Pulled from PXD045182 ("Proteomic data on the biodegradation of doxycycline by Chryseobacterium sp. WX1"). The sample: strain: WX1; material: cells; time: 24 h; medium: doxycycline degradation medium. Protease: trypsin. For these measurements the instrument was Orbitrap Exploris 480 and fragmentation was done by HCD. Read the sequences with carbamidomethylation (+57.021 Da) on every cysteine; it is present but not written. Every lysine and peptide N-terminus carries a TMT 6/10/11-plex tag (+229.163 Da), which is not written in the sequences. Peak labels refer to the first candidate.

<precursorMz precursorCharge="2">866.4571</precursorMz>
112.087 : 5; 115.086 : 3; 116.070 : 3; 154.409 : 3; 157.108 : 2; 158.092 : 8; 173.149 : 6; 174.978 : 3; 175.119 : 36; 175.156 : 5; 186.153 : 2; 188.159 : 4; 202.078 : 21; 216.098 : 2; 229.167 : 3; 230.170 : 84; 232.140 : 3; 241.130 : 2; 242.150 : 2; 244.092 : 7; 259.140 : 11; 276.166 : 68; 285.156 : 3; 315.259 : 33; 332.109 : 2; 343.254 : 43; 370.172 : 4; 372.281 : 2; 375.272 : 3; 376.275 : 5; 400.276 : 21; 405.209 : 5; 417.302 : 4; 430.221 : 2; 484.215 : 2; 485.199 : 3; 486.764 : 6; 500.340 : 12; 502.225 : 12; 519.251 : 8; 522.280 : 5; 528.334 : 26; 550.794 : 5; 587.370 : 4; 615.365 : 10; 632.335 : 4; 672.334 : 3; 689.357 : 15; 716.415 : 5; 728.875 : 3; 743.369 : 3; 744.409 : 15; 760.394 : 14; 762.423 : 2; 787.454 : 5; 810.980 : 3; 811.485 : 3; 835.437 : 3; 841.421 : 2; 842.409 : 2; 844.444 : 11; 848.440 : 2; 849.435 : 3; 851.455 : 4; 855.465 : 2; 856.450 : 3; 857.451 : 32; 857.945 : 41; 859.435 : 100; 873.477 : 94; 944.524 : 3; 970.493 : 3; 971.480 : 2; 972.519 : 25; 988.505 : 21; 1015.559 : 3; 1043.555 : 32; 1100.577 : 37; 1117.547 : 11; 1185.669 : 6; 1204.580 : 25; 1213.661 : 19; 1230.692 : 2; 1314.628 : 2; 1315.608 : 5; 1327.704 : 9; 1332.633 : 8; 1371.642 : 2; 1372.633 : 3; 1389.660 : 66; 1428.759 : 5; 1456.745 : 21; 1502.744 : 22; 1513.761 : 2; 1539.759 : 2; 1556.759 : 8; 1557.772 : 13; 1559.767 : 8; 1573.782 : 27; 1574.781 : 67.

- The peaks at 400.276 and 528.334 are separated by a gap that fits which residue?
  Gap 128.058: glutamine (Q), residue mass 128.059.

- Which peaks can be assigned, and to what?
  175.119 y1, 276.166 y2, 405.209 y3, 519.251 y4, 632.335 y5, 689.357 y6, 760.394 y7, 873.477 y8, 988.505 y9, 1117.547 y10, 1204.580 y11, 1332.633 y12, 1389.660 y13, 343.254 b1, 400.276 b2, 528.334 b3, 615.365 b4, 744.409 b5, 859.435 b6, 972.519 b7, 1043.555 b8, 1100.577 b9, 1213.661 b10, 1327.704 b11, 1456.745 b12, 157.108 y1-H2O, 158.092 y1-NH3, 259.140 y2-NH3, 502.225 y4-NH3, 672.334 y6-NH3, 743.369 y7-NH3, 855.465 y8-H2O, 856.450 y8-NH3, 970.493 y9-H2O, 971.480 y9-NH3, 1314.628 y12-H2O, 1315.608 y12-NH3, 1371.642 y13-H2O, 1372.633 y13-NH3, 841.421 b6-H2O, 842.409 b6-NH3, 315.259 a1, 372.281 a2, 500.340 a3, 587.370 a4, 716.415 a5, 944.524 a7, 1015.559 a8, 1185.669 a10, 1428.759 a12, 857.451 p-H2O++, 857.945 p-NH3++, 216.098 int(QS), 242.150 int(LAG), 244.092 int(NE), 285.156 int(GLN), 332.109 int(SED), 112.087 Imm-R-NH3, 230.170 tag ion

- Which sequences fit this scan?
  1. LGQSEDLAGLNETR | 99%